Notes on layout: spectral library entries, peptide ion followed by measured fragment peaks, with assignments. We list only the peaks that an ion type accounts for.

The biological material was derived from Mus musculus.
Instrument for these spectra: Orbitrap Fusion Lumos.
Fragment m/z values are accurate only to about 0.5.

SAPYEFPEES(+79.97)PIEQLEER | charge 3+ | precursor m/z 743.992
136.08 → 489 = imm(Y)
159.07 → 374 = b2
175.11 → 548 = y1
304.15 → 535 = y2
415.21 → 269 = y3-H2O
433.18 → 385 = y3
507.42 → 293 = y8 2+
530.23 → 370 = b5-H2O
546.32 → 391 = y4
674.35 → 469 = y5
719.54 → 519 = y12-H3PO4 2+ or y11 2+
768.52 → 358 = y12 2+
803.40 → 1000 = y6
804.40 → 561 = y6 M+1
916.50 → 367 = y7
1013.57 → 375 = y8
1211.60 → 286 = y10-H3PO4
Probability: 98%